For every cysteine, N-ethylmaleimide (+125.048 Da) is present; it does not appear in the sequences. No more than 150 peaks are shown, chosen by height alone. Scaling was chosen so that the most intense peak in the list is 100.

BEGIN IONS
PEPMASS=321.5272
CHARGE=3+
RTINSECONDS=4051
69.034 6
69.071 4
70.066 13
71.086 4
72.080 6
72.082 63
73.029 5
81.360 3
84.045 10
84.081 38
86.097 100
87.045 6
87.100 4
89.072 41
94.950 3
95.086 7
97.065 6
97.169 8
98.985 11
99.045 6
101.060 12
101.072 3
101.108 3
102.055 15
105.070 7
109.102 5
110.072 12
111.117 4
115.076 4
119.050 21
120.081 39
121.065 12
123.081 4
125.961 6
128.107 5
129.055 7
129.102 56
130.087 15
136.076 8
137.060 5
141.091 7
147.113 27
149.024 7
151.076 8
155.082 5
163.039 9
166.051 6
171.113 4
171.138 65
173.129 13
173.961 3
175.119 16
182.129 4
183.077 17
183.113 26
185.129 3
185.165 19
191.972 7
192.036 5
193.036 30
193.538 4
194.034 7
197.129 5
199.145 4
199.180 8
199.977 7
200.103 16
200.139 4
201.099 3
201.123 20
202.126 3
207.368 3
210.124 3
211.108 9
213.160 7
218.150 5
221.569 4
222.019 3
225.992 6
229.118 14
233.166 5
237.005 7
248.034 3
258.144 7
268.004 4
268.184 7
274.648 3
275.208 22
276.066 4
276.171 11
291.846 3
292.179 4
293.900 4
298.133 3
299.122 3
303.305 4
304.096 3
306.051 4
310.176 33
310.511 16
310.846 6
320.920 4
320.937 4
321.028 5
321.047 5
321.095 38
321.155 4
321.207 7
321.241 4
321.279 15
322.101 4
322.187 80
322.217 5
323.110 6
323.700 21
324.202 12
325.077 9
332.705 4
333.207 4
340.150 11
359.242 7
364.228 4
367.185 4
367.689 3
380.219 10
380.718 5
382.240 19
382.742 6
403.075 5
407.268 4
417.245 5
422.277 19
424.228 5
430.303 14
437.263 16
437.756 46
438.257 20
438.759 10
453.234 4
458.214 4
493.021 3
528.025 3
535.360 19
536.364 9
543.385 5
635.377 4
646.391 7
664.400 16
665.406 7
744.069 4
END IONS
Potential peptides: {"AQVELFKK": "99%"}
Modified residues: none | Molecular formula: C45H75N11O12 | Calculated monoisotopic mass: 961.5597 Da | Precursor mass error: +0.1 ppm | Bond coverage: 6 of 7 | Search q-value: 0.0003 | Measured neutral mass: 961.560 Da
Interpreted peaks:
immonium L/I: 86.097
immonium V: 72.082
y1-H2O: 129.102
y7-NH3^2+: 437.756
immonium F: 120.081
immonium K-NH3: 84.081
y1: 147.113
y2: 275.208
y5-H2O^2+: 323.700
y7-NH3^2+ M+1: 438.257
y4: 535.360
y6^2+: 382.240
y3: 422.277
b2-NH3: 183.077
y7-H2O^2+: 437.263
b2: 200.103
y5: 664.400
immonium E: 102.055
y1-NH3: 130.087
y5-H2O^2+ M+1: 324.202
y7-NH3^2+ M+2: 438.759
immonium E-H2O: 84.045
y4 M+1: 536.364
y5 M+1: 665.406
y5-H2O: 646.391
y4^2+: 268.184
y6^2+ M+1: 382.742
immonium L/I M+1: 87.100
y5^2+: 332.705
immonium K: 101.108
immonium Q: 101.072

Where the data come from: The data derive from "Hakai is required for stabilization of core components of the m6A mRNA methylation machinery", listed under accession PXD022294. The sample derives from Drosophila melanogaster. Sample details: strain: S2R+; material: cells; genotype: control knockdown (lacZ dsRNA). Cleavage enzyme: trypsin. For these measurements the instrument was Q Exactive Plus and fragmentation was done by HCD.